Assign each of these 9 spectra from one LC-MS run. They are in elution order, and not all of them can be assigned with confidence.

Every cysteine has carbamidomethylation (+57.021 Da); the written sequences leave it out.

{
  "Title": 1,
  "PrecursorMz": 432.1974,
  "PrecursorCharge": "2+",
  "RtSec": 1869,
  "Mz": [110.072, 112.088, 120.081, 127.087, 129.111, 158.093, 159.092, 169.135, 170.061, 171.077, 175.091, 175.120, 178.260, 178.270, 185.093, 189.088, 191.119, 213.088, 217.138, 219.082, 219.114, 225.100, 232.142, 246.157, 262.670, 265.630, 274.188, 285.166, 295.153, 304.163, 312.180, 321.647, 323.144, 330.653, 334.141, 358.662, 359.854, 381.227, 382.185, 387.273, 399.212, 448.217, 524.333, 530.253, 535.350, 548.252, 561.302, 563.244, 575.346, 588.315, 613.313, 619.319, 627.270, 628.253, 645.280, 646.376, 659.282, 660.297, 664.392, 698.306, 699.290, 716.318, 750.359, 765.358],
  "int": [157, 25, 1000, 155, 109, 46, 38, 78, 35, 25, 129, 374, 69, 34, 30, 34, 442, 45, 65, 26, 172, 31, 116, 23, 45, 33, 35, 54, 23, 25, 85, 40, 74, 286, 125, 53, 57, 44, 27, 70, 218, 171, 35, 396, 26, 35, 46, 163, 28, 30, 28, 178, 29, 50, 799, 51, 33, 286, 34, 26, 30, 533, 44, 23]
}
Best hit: FADMSHR
Certainty: probable
Modified residues: none | Calculated mass: 862.3756 Da | Share of listed intensity explained: 63% | Bond coverage: 6 of 6
Fragment ions:
y1+: 175.120
y2+: 312.180
y3+: 399.212
y4+: 530.253
y4++: 265.630
y5+: 645.280
y5++: 323.144
y6+: 716.318
y6++: 358.662
b2+: 219.114
b3+: 334.141
y1-NH3+: 158.093
y2-NH3+: 295.153
y3-NH3+: 382.185
y5-H2O+: 627.270
y5-NH3+: 628.253
y6-H2O+: 698.306
y6-NH3+: 699.290
a2+: 191.119
internal-MS: 219.082
internal-SH: 225.100
imm. H: 110.072
imm. R-NH3: 112.088
imm. F: 120.081

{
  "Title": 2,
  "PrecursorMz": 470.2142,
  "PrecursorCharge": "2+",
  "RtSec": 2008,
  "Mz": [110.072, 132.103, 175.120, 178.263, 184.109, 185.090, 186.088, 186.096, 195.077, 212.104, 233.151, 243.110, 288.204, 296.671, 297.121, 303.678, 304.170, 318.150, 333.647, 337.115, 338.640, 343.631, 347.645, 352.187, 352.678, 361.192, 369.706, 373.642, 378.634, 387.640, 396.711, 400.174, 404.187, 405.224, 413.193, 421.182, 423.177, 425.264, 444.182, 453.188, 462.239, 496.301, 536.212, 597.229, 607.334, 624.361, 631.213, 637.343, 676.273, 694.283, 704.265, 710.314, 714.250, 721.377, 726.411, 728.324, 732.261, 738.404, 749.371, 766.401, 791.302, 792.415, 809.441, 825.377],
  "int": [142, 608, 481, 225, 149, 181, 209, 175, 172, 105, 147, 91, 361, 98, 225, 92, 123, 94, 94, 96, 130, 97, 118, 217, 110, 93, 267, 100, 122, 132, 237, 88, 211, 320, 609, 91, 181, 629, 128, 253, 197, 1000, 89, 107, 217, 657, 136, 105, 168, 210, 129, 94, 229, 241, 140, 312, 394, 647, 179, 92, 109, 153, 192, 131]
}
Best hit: NPGEHDGTI
Certainty: uncertain
Fragment ions:
y1+: 132.103
y2+: 233.151
y7+: 728.324
y8+: 825.377
y8++: 413.193
b2+: 212.104
y7-H2O+: 710.314
y8-H2O++: 404.187
b2-NH3+: 195.077
b8-NH3+: 791.302
a2+: 184.109
internal-PGEH: 421.182
internal-PGEHD: 536.212
imm. H: 110.072

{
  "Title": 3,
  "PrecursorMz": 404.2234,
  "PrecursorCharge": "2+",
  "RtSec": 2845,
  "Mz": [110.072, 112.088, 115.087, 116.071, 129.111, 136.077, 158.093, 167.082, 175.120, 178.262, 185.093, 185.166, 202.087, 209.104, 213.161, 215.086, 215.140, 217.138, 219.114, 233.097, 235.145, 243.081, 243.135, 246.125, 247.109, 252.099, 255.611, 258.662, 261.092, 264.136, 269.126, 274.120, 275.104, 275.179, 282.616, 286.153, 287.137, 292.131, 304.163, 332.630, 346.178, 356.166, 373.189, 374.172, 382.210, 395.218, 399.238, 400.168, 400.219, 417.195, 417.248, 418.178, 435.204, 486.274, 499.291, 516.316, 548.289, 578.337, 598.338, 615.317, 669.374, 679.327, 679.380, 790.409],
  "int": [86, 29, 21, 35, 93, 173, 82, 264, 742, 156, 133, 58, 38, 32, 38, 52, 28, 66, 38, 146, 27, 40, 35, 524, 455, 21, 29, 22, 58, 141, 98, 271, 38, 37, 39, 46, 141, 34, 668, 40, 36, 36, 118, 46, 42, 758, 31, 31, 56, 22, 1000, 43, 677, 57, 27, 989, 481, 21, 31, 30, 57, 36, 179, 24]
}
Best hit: no peptide assigned

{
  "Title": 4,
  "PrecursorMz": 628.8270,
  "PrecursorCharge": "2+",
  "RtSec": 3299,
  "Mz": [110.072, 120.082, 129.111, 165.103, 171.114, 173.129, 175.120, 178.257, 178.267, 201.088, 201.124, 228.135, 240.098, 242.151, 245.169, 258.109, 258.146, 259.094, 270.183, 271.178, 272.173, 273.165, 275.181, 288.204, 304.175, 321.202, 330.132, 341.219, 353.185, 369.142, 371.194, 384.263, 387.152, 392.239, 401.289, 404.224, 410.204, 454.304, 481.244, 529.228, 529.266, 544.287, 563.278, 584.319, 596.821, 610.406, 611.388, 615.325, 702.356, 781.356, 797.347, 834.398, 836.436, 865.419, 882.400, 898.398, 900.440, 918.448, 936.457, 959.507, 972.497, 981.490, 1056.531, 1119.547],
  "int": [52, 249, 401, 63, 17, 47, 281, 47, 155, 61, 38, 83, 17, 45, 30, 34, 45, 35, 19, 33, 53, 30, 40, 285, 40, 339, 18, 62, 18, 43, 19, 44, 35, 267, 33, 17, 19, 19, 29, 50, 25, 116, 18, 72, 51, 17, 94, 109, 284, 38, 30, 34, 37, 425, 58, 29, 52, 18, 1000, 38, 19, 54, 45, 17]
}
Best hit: SLGVADM[Oxidation]AHAIR
Certainty: uncertain
Fragment ions:
y1+: 175.120
y2+: 288.204
y8+: 900.440
y10+: 1056.531
b2+: 201.124
b3+: 258.146
y2-NH3+: 271.178
y8-CH4SO+: 836.436
y9-H2O+: 981.490
a2+: 173.129
imm. H: 110.072

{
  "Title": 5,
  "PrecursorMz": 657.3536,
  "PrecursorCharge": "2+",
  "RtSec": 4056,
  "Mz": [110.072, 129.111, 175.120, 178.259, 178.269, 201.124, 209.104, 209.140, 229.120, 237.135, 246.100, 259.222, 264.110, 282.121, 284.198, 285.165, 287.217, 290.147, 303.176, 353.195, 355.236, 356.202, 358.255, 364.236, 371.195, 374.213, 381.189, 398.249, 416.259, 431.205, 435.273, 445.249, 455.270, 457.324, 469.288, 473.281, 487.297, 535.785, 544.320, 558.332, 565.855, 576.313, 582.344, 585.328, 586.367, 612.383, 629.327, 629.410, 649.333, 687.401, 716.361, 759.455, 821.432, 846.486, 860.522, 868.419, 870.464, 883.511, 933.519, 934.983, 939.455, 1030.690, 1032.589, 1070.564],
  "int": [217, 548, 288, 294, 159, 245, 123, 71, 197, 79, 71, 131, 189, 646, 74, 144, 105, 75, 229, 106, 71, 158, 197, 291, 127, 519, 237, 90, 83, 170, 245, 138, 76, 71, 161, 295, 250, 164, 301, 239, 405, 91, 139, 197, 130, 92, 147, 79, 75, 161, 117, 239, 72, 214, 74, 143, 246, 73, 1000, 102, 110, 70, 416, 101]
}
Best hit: GSHVSSPQFVLR
Certainty: probable
Modified residues: none | Calculated mass: 1312.6888 Da | Share of listed intensity explained: 31% | Bond coverage: 6 of 11
Fragment ions:
y1+: 175.120
y6+: 759.455
y7+: 846.486
y8+: 933.519
y9+: 1032.589
y10++: 585.328
b3+: 282.121
b4+: 381.189
b3-H2O+: 264.110
a4+: 353.195
internal-VSSP: 371.195
imm. H: 110.072

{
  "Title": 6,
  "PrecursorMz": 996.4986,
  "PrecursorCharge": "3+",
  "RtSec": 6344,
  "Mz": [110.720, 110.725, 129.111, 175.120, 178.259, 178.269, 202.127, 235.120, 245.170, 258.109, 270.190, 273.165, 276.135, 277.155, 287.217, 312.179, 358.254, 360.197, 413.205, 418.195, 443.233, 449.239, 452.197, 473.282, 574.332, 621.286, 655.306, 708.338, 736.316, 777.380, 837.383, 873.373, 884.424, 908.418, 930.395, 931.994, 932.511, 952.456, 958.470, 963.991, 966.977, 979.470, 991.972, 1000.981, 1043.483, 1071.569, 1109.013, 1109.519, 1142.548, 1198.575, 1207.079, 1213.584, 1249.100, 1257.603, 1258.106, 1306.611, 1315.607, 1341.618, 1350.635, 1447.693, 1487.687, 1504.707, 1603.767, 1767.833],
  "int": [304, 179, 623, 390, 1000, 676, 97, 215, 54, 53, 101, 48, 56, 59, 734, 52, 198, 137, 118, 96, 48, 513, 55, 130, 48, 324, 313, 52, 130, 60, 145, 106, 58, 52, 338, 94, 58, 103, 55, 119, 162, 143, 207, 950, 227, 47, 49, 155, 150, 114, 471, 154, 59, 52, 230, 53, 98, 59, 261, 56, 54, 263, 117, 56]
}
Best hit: no confident match

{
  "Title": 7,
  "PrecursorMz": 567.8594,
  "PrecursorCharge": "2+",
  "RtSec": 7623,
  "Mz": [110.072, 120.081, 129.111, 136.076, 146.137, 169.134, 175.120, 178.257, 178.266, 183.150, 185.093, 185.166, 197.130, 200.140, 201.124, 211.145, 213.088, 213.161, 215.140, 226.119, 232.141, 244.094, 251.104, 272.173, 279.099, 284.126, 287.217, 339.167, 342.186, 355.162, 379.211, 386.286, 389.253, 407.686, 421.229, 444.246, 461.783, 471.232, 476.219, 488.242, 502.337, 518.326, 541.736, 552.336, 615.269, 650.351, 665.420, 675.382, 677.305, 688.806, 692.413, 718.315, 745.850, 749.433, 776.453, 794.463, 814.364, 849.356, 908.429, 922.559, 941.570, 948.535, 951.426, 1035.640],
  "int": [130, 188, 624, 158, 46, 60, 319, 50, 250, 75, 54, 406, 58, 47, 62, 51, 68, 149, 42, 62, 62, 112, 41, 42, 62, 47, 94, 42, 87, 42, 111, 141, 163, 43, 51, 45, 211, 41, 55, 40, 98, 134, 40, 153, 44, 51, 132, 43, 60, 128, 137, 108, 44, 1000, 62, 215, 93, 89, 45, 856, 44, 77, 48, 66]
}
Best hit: unknown

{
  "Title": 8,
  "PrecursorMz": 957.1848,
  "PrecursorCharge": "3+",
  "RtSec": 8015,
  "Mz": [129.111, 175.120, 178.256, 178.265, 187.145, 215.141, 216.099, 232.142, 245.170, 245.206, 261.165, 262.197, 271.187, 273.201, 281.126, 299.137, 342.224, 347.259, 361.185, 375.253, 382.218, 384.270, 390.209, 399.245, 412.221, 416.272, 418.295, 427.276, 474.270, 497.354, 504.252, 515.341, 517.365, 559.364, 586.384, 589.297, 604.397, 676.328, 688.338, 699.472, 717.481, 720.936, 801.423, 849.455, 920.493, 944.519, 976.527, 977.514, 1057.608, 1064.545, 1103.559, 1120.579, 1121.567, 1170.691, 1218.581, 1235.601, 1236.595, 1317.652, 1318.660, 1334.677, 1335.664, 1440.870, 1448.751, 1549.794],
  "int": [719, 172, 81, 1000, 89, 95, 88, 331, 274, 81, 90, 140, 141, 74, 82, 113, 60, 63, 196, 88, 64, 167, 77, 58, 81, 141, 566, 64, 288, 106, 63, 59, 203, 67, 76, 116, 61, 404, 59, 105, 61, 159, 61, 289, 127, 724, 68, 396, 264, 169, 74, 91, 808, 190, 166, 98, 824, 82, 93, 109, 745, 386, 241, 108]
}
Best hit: no reliable match

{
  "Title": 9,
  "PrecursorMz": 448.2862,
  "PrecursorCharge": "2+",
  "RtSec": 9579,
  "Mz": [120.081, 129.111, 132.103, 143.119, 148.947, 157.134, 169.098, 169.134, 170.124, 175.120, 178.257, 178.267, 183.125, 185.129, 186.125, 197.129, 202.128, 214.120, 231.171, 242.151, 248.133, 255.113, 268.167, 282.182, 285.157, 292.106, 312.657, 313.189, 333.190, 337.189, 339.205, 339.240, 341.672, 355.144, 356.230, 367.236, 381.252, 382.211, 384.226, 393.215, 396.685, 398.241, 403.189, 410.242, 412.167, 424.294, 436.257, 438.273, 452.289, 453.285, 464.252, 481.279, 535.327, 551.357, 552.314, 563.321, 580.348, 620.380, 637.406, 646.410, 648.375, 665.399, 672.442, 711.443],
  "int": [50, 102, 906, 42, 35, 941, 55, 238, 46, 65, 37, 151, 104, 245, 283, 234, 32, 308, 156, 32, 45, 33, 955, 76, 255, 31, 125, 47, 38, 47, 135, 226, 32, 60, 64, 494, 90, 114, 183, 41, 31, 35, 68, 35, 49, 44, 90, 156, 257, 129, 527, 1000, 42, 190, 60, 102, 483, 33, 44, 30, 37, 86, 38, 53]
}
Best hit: ALPVAVNVL
Certainty: probable
Modified residues: none | Calculated mass: 894.5539 Da | Share of listed intensity explained: 61% | Bond coverage: 7 of 8
Fragment ions:
y1+: 132.103
y2+: 231.171
y7+: 711.443
b2+: 185.129
b3+: 282.182
b4+: 381.252
b5+: 452.289
b6+: 551.357
b7+: 665.399
b7-NH3+: 648.375
a2+: 157.134
a5+: 424.294
a7+: 637.406
internal-PVA: 268.167
internal-AVN: 285.157
internal-VNV: 313.189
internal-PVAV: 367.236
internal-VAVN: 384.226
internal-PVAVN: 481.279
internal-PVAVNV: 580.348

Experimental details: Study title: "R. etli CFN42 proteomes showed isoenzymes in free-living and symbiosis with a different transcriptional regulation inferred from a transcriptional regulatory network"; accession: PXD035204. The sample was sourced from Rhizobium etli CFN 42. Sample details: strain: CFN42; material: bacteroids from root nodules; setting: symbiosis with Phaseolus vulgaris; time: 18 days post-inoculation. The protease here was trypsin. The measurements used LTQ as the mass spectrometer and HCD for fragmentation.